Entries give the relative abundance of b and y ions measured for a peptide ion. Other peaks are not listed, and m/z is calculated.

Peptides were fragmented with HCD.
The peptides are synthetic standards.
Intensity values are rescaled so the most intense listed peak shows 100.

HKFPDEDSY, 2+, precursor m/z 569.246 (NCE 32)
pk 182.08 100 "y1"
pk 269.11 67 "y2"
pk 435.19 52 "b7 2+"
pk 413.23 47 "b3"
pk 266.16 42 "b2"
pk 478.71 28 "b8 2+"
pk 313.16 23 "b5 2+"
pk 754.35 21 "b6"
pk 869.38 21 "b7"
pk 377.68 20 "b6 2+"
pk 625.31 17 "b5"
pk 956.41 14 "b8"
pk 725.26 11 "y6"
pk 872.33 7 "y7"
pk 1000.43 5 "y8"
pk 255.64 2 "b4 2+"
pk 384.14 2 "y3"
pk 513.18 1 "y4"

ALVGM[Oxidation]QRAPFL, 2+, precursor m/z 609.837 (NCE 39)
pk 185.13 100 "b2"
pk 935.48 19 "y8"
pk 376.22 18 "y3"
pk 279.17 12 "y2"
pk 731.42 12 "y6"
pk 132.10 8 "y1"
pk 603.36 7 "y5"
pk 1034.55 6 "y9"
pk 447.26 4 "y4"
pk 772.41 4 "b7"
pk 843.45 4 "b8"
pk 284.20 3 "b3"
pk 341.22 3 "b4"
pk 878.46 3 "y7"
pk 386.71 2 "b7 2+"

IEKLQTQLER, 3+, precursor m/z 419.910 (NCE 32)
pk 887.49 100 "y7"
pk 774.41 79 "y6"
pk 646.35 74 "y5"
pk 417.25 55 "y3"
pk 175.12 43 "y1"
pk 545.30 41 "y4"
pk 508.30 37 "y8 2+"
pk 371.23 30 "b3"
pk 304.16 22 "y2"
pk 572.82 22 "y9 2+"
pk 243.13 13 "b2"
pk 484.31 3 "b4"

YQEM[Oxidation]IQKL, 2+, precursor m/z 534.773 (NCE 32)
pk 777.42 100 "y6"
pk 292.13 75 "b2"
pk 260.20 74 "y2"
pk 568.21 28 "b4"
pk 648.37 26 "y5"
pk 905.48 26 "y7"
pk 388.26 24 "y3"
pk 421.17 22 "b3"
pk 501.34 18 "y4"
pk 681.29 15 "b5"
pk 132.10 9 "y1"
pk 809.35 7 "b6"
pk 453.24 4 "y7 2+"

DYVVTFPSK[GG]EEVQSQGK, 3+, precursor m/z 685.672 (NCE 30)
pk 665.83 100 "y11 2+"
pk 279.10 48 "b2"
pk 739.37 33 "y12 2+"
pk 378.17 21 "b3"
pk 1330.66 16 "y11"
pk 789.89 10 "y13 2+"
pk 904.44 10 "y8"
pk 839.43 9 "y14 2+"
pk 419.22 8 "y4"
pk 204.13 7 "y2"
pk 547.28 7 "y5"
pk 646.35 6 "y6"
pk 775.39 6 "y7"
pk 147.11 4 "y1"
pk 617.31 4 "y10 2+"
pk 888.96 4 "y15 2+"
pk 1233.61 4 "y10"
pk 332.19 3 "y3"
pk 477.23 3 "b4"
pk 573.79 3 "y9 2+"
pk 578.28 2 "b5"
pk 822.40 2 "b7"
pk 1146.57 2 "y9"

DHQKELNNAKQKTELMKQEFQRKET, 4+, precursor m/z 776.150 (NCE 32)
pk 253.09 100 "b2"
pk 381.15 27 "b3"
pk 937.47 20 "y7"
pk 808.43 19 "y6"
pk 1065.53 19 "y8"
pk 834.42 15 "y13 2+"
pk 898.47 14 "y14 2+"
pk 597.32 12 "y9 2+"
pk 907.82 12 "y22 3+"
pk 962.50 12 "y15 2+"
pk 746.40 10 "y18 3+"
pk 954.98 10 "b16 2+"
pk 661.36 9 "y5"
pk 751.37 9 "b6"
pk 1026.55 7 "y16 2+"
pk 1193.63 7 "y9"
pk 589.80 6 "b10 2+"
pk 662.84 6 "y10 2+"
pk 719.38 6 "y11 2+"
pk 765.39 6 "b19 3+"
pk 784.41 6 "y19 3+"
pk 865.12 6 "y21 3+"
pk 889.46 6 "b15 2+"
pk 509.25 5 "b4"
pk 653.83 5 "b11 2+"
pk 679.69 5 "b17 3+"
pk 722.38 5 "b18 3+"
pk 768.40 5 "b13 2+"
pk 950.50 5 "y23 3+"
pk 120.07 4 "y1"
pk 377.20 4 "y3"
pk 636.99 4 "b16 3+"
pk 684.70 4 "y16 3+"
pk 717.88 4 "b12 2+"
pk 783.90 4 "y12 2+"
pk 1050.50 4 "b9"
pk 525.75 2 "b9 2+"
pk 638.29 2 "b5"
pk 708.38 2 "y17 3+"
pk 822.10 2 "y20 3+"
pk 832.92 2 "b14 2+"
pk 1119.09 2 "y18 2+"
pk 1232.65 2 "y20 2+"
pk 1324.67 2 "y10"
pk 433.21 1 "b7 2+"
pk 469.24 1 "y7 2+"
pk 1297.17 1 "y21 2+"

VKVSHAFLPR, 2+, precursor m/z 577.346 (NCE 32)
pk 827.45 100 "y7"
pk 926.52 96 "y8"
pk 527.81 62 "y9 2+"
pk 603.36 61 "y5"
pk 463.76 49 "y8 2+"
pk 740.42 43 "y6"
pk 228.17 42 "b2"
pk 532.32 34 "y4"
pk 414.23 30 "y7 2+"
pk 370.71 26 "y6 2+"
pk 327.24 23 "b3"
pk 272.17 18 "y2"
pk 385.26 12 "y3"
pk 175.12 10 "y1"
pk 551.33 9 "b5"
pk 882.52 8 "b8"
pk 622.37 6 "b6"
pk 769.44 3 "b7"
pk 1054.62 3 "y9"
pk 276.17 2 "b5 2+"